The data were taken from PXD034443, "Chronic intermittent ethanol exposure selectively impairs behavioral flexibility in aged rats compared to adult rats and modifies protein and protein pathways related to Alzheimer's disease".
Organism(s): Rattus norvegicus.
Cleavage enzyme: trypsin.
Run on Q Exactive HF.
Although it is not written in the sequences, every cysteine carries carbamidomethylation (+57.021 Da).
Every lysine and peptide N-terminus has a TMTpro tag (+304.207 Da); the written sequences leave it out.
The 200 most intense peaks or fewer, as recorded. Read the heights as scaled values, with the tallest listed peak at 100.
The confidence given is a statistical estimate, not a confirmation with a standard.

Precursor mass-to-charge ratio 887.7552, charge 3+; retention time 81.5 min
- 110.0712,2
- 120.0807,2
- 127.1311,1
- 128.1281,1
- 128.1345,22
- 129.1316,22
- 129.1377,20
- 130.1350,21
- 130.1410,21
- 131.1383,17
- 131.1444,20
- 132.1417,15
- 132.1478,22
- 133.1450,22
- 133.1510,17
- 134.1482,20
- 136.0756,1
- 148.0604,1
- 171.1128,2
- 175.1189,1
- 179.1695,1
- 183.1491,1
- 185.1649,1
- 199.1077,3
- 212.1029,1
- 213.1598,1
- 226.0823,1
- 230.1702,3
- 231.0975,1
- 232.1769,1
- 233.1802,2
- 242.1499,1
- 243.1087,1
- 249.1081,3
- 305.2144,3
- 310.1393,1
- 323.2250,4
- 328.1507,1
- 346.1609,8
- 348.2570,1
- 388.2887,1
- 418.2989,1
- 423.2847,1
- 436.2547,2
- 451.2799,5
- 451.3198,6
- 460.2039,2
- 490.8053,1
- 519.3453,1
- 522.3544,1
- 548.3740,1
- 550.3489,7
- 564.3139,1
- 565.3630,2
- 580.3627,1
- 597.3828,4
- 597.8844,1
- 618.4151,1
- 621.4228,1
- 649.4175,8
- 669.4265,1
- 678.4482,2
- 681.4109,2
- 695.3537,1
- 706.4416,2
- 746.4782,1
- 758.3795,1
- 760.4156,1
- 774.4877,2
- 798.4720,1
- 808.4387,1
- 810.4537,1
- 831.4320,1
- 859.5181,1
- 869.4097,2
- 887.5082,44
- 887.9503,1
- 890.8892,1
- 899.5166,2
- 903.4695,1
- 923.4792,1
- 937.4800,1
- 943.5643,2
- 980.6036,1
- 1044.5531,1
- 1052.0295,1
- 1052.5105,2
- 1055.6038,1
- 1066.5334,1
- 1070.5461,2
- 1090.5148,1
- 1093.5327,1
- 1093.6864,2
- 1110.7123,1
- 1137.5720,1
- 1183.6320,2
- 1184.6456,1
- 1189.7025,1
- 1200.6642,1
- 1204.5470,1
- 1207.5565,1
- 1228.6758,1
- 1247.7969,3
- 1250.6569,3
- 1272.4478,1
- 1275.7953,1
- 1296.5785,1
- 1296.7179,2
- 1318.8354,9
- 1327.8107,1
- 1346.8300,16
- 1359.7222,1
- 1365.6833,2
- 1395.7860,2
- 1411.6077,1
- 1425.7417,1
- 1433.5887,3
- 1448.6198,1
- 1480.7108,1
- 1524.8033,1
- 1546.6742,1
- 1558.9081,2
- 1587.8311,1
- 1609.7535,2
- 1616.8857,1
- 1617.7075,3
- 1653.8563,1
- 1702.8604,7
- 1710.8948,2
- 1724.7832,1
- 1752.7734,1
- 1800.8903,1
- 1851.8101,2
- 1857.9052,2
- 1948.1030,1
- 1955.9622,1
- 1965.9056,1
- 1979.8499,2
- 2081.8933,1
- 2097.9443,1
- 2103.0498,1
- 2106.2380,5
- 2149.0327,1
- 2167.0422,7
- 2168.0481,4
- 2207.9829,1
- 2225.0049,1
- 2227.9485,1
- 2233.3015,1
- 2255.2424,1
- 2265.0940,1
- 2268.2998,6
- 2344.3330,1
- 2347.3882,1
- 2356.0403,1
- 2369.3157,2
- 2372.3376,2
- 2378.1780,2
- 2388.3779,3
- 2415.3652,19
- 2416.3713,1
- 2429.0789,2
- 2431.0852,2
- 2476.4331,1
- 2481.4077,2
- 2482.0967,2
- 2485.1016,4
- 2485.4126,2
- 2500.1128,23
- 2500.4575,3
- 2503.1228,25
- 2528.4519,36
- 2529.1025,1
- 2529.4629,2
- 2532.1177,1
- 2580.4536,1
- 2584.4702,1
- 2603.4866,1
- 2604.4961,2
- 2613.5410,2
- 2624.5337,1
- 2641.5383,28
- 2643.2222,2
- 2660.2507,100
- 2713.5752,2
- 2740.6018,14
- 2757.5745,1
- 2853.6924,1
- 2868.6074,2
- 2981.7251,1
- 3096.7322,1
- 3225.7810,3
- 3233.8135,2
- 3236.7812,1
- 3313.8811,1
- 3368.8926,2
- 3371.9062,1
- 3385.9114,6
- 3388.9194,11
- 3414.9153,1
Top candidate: MQMLEDEDDLAYAETEK, carrying a sodium ion in place of a proton (+21.982 Da) at an undetermined site, low, 40%
Measured neutral mass: 2660.244 Da
Assigned peaks: y1 at 451.3198 | y2 at 580.3627 | y3 at 681.4109 | y4 at 810.4537 | y6 at 1044.5531 | y8 at 1228.6758 | y9 at 1365.6833 | y10 at 1480.7108 | y11 at 1609.7535 | y12 at 1724.7832 | y15 at 2097.9443 | b1 at 436.2547 | b2 at 564.3139 | b3 at 695.3537 | b4 at 808.4387 | b5 at 937.4800 | b6 at 1052.5105 | b8 at 1296.5785 | b9 at 1433.5887 | b10 at 1546.6742 | b11 at 1617.7075 | b13 at 1851.8101 | b15 at 2081.8933 | y16-H2O at 2207.9829 | immonium Y at 136.0756 | tag ion at 305.2144 | tag reporter at 127.1311 | tag reporter at 128.1281 | tag reporter at 128.1345 | tag reporter at 129.1316 | tag reporter at 129.1377 | tag reporter at 130.1350 | tag reporter at 130.1410 | tag reporter at 131.1383 | tag reporter at 131.1444 | tag reporter at 132.1417 | tag reporter at 132.1478 | tag reporter at 133.1450 | tag reporter at 133.1510 | tag reporter at 134.1482